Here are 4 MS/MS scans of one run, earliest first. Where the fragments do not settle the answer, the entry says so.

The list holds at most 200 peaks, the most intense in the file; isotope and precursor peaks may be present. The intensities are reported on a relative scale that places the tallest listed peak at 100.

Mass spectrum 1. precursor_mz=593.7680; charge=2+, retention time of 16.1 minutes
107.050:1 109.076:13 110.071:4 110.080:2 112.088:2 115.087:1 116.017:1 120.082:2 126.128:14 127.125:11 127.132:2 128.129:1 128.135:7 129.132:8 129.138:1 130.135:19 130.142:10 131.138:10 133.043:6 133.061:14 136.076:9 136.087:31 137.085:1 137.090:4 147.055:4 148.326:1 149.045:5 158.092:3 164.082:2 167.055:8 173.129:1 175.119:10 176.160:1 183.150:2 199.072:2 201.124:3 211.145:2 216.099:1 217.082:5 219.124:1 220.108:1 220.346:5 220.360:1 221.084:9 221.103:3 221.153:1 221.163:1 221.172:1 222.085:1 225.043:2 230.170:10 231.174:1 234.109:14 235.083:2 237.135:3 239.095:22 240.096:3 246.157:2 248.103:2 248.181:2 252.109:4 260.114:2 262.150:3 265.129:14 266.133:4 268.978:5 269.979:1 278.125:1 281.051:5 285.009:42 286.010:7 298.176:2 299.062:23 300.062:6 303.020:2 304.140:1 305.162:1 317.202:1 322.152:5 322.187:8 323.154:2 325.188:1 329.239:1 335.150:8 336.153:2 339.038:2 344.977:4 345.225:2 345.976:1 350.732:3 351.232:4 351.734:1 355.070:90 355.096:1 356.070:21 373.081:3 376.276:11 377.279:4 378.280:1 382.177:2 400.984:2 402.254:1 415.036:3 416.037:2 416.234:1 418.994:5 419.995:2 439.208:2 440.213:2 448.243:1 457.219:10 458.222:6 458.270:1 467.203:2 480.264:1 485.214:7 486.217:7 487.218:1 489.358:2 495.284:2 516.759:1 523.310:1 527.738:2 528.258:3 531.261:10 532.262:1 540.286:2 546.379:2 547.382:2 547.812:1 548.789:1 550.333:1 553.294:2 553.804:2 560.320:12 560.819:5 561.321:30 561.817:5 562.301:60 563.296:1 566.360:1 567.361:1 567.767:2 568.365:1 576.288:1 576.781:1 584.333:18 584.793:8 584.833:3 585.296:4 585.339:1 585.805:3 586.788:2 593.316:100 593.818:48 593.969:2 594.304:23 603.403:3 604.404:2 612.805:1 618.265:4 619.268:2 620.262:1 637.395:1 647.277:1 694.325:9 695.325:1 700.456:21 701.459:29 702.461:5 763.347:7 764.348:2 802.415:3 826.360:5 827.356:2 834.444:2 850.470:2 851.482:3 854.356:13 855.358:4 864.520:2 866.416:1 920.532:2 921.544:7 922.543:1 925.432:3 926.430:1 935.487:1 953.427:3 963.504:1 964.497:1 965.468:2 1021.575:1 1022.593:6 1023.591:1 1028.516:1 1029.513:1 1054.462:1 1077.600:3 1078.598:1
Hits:
1. [TMT6plex]-GEDYC[Carbamidomethyl]VTN 0.70
2. something else 0.30
What each peak is: 126.128 [tag reporter]; 127.125 [tag reporter]; 127.132 [tag reporter]; 128.129 [tag reporter]; 128.135 [tag reporter]; 129.132 [tag reporter]; 129.138 [tag reporter]; 130.135 [tag reporter]; 130.142 [tag reporter]; 131.138 [tag reporter]; 133.043 [imm. C(cam)]; 133.061 [y1]; 136.076 [imm. Y]; 216.099 [y2-18]; 217.082 [y2-17]; 230.170 [tag ion]; 231.174 [tag ion isotope]; 234.109 [y2]; 416.234 [b2]; 531.261 [b3]; 532.262 [b3 isotope]; 694.325 [b4]; 695.325 [b4 isotope]; 826.360 [a5]; 854.356 [b5]; 855.358 [b5 isotope]; 925.432 [a6]; 926.430 [a6 isotope]; 953.427 [b6]; 1054.462 [b7]

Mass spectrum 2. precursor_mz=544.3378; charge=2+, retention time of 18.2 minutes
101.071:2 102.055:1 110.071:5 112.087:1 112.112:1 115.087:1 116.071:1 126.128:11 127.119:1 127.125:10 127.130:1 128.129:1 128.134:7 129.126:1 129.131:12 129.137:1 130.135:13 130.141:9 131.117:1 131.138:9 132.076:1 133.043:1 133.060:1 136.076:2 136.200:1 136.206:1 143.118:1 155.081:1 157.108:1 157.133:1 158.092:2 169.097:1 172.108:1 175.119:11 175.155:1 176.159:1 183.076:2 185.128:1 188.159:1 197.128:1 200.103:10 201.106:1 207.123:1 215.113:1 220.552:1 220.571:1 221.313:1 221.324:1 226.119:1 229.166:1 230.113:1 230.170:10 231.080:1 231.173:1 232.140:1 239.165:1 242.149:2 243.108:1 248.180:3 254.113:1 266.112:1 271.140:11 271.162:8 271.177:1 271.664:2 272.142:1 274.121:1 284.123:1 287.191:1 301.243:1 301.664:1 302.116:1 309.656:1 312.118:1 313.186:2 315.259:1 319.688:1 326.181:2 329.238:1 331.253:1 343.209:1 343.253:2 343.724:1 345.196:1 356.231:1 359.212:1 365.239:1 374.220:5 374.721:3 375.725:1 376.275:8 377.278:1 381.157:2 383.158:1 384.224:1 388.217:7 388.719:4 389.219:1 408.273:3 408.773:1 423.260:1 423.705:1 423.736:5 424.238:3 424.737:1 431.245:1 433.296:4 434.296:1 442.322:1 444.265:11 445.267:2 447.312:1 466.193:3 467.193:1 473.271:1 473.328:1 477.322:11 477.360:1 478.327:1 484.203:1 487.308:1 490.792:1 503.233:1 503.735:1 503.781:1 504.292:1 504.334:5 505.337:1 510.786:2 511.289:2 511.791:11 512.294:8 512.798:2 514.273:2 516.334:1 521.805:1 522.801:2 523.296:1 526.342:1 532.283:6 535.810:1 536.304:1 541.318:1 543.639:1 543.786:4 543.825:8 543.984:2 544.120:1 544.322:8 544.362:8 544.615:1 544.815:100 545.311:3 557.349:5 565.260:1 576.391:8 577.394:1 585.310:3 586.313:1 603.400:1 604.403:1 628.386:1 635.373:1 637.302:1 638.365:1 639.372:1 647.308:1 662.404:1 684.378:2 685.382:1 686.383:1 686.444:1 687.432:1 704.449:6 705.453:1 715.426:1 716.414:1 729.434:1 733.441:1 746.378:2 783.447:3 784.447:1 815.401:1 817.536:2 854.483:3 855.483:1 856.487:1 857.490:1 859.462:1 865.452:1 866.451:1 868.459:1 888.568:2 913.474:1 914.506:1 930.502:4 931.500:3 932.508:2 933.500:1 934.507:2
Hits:
1. AQALQVTK[TMT6plex] 0.99
What each peak is: 101.071 [imm. Q]; 126.128 [tag reporter]; 127.119 [tag reporter]; 127.125 [tag reporter]; 127.130 [tag reporter]; 128.129 [tag reporter]; 128.134 [tag reporter]; 129.126 [tag reporter]; 129.131 [tag reporter]; 129.137 [tag reporter]; 130.135 [tag reporter]; 130.141 [tag reporter]; 131.138 [tag reporter]; 172.108 [a2]; 183.076 [b2-17]; 200.103 [b2]; 201.106 [b2 isotope]; 230.170 [tag ion]; 231.173 [tag ion isotope]; 254.113 [b3-17]; 271.140 [b3]; 313.186 [internal QAL]; 343.724 [y4-18^2+]; 356.231 [a4]; 376.275 [y1]; 377.278 [y1 isotope]; 384.224 [b4]; 477.322 [y2]; 478.327 [y2 isotope]; 576.391 [y3]; 577.394 [y3 isotope]; 686.444 [y4-18]; 704.449 [y4]; 705.453 [y4 isotope]; 817.536 [y5]; 888.568 [y6]

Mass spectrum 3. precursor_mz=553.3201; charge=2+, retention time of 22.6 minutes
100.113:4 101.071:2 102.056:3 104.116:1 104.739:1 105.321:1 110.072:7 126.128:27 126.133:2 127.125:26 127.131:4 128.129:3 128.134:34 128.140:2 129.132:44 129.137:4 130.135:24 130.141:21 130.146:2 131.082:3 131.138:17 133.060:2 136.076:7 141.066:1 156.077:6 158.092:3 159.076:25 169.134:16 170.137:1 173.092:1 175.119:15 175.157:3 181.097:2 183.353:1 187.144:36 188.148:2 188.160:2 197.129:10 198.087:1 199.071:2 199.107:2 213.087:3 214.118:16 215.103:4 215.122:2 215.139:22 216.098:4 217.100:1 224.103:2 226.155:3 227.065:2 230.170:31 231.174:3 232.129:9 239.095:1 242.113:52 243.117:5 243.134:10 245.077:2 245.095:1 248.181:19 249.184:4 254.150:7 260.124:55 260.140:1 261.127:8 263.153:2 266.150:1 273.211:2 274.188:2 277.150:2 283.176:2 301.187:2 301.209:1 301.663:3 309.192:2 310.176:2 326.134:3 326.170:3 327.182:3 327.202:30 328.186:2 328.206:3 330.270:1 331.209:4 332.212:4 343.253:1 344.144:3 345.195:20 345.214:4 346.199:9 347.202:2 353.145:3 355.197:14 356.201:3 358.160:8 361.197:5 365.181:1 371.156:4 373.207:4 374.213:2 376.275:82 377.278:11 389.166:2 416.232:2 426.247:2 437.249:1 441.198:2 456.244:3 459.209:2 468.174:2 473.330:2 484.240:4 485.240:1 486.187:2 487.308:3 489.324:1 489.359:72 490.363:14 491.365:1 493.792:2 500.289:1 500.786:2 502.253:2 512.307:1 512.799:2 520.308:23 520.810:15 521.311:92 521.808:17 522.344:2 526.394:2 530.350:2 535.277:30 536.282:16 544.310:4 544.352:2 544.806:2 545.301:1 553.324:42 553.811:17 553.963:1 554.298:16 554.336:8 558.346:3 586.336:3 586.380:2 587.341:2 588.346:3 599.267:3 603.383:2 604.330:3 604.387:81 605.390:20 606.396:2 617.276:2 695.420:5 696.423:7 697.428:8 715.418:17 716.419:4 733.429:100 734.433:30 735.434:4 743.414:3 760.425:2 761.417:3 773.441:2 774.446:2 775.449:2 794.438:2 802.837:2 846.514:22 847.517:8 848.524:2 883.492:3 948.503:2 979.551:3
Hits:
1. TGTIEDLK[TMT6plex] 0.99
What each peak is: 102.056 [imm. E]; 126.128 [tag reporter]; 126.133 [tag reporter]; 127.125 [tag reporter]; 127.131 [tag reporter]; 128.129 [tag reporter]; 128.134 [tag reporter]; 128.140 [tag reporter]; 129.132 [tag reporter]; 129.137 [tag reporter]; 130.135 [tag reporter]; 130.141 [tag reporter]; 130.146 [tag reporter]; 131.138 [tag reporter]; 141.066 [b2-18]; 159.076 [b2]; 187.144 [internal TI-28]; 188.148 [internal TI-28 isotope]; 197.129 [internal TI-18]; 215.139 [internal TI]; 227.065 [internal ED-18]; 230.170 [tag ion]; 231.174 [tag ion isotope]; 232.129 [a3]; 242.113 [b3-18]; 243.117 [b3-18 isotope]; 243.134 [internal IE]; 245.077 [internal ED]; 260.124 [b3]; 261.127 [b3 isotope]; 345.214 [a4]; 355.197 [b4-18]; 356.201 [b4-18 isotope]; 358.160 [internal IED]; 373.207 [b4]; 374.213 [b4 isotope]; 376.275 [y1]; 377.278 [y1 isotope]; 459.209 [internal TIED]; 484.240 [b5-18]; 485.240 [b5-18 isotope]; 489.359 [y2]; 490.363 [y2 isotope]; 491.365 [y2 2nd isotope]; 493.792 [y7-18^2+]; 502.253 [b5]; 544.310 [prec-18^2+]; 586.380 [y3-18]; 599.267 [b6-18]; 604.387 [y3]; 605.390 [y3 isotope]; 606.396 [y3 2nd isotope]; 617.276 [b6]; 715.418 [y4-18]; 716.419 [y4-18 isotope]; 733.429 [y4]; 734.433 [y4 isotope]; 735.434 [y4 2nd isotope]; 846.514 [y5]; 847.517 [y5 isotope]; 848.524 [y5 2nd isotope]

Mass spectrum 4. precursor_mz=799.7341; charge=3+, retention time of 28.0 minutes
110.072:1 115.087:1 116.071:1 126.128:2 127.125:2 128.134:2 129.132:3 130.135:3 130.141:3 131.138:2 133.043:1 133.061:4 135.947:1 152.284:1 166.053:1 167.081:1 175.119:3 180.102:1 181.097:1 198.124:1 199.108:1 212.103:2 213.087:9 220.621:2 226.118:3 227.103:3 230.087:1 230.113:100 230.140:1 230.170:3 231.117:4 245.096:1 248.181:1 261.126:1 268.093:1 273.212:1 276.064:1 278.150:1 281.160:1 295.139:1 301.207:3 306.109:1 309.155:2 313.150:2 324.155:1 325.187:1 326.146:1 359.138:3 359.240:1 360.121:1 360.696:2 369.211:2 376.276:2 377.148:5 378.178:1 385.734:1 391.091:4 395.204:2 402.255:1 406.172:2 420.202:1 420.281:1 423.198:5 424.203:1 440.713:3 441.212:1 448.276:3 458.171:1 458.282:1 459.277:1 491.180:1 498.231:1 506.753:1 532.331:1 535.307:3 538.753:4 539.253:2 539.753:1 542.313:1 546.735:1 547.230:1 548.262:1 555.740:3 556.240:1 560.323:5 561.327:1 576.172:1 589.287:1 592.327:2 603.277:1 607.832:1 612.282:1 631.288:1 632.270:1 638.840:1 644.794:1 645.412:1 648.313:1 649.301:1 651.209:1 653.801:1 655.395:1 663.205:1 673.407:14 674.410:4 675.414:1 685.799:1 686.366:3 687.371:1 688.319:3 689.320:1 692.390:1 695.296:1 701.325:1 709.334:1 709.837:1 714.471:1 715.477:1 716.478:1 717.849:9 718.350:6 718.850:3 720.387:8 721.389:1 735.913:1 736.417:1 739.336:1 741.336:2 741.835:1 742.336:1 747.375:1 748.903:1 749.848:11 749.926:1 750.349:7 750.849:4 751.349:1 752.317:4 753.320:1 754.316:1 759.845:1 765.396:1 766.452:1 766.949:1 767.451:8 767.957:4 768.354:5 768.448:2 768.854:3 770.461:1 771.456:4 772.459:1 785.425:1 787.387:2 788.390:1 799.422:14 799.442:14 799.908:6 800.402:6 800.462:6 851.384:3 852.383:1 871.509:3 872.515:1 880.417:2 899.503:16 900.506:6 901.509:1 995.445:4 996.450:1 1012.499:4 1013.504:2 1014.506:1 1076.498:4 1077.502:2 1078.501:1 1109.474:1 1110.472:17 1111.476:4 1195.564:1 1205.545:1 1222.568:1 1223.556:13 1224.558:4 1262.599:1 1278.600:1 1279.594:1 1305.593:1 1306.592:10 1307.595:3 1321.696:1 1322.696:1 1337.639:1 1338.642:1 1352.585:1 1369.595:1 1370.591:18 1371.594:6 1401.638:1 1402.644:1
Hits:
1. [TMT6plex]-ATGTLPEPPNNPQVGM[Oxidation]QNMR 0.50
2. [TMT6plex]-ATGTLPEPPNNPQVGMQNM[Oxidation]R 0.40
Positional isomers that this scan does not fully resolve.
What each peak is under the best match: 126.128 [tag reporter]; 127.125 [tag reporter]; 128.134 [tag reporter]; 129.132 [tag reporter]; 130.135 [tag reporter]; 130.141 [tag reporter]; 131.138 [tag reporter]; 175.119 [y1]; 230.170 [tag ion]; 273.212 [a1]; 301.207 [b1]; 402.255 [b2]; 420.202 [y3]; 459.277 [b3]; 506.753 [y9-64^2+]; 532.331 [a4]; 538.753 [y9^2+]; 539.253 [y9^2+ isotope]; 539.753 [y9^2+ 2nd isotope]; 542.313 [b4-18]; 548.262 [y4]; 560.323 [b4]; 561.327 [b4 isotope]; 645.412 [a5]; 655.395 [b5-18]; 673.407 [b5]; 674.410 [b5 isotope]; 675.414 [b5 2nd isotope]; 688.319 [y6-64]; 689.320 [y6-64 isotope]; 695.296 [y5]; 701.325 [y12^2+]; 717.849 [y13-64^2+]; 718.350 [y13-64^2+ isotope]; 718.850 [y13-64^2+ 2nd isotope]; 741.336 [y13-17^2+]; 741.835 [y13-17^2+ isotope]; 742.336 [y13-17^2+ 2nd isotope]; 749.848 [y13^2+]; 750.349 [y13^2+ isotope]; 750.849 [y13^2+ 2nd isotope]; 751.349 [y13^2+ 3rd isotope]; 752.317 [y6]; 753.320 [y6 isotope]; 754.316 [y6 2nd isotope]; 770.461 [b6]; 787.387 [y7-64]; 788.390 [y7-64 isotope]; 851.384 [y7]; 852.383 [y7 isotope]; 871.509 [a7]; 872.515 [a7 isotope]; 899.503 [b7]; 900.506 [b7 isotope]; 901.509 [b7 2nd isotope]; 1012.499 [y9-64]; 1013.504 [y9-64 isotope]; 1014.506 [y9-64 2nd isotope]; 1076.498 [y9]; 1077.502 [y9 isotope]; 1078.501 [y9 2nd isotope]; 1321.696 [b11]; 1322.696 [b11 isotope]; 1337.639 [y12-64]; 1338.642 [y12-64 isotope]; 1401.638 [y12]; 1402.644 [y12 isotope]

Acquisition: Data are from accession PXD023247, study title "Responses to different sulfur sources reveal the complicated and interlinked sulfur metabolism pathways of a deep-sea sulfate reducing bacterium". This sample is of Oceanidesulfovibrio marinus origin. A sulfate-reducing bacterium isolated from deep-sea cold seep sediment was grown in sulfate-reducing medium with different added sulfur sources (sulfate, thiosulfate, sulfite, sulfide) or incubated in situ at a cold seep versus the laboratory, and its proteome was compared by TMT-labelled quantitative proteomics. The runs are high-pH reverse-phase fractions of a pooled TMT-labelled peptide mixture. Sample conditions: run type: fraction series; strain: CS1; material: cells. Protease for the digest: trypsin. Instrument and fragmentation method: Q Exactive Plus, HCD.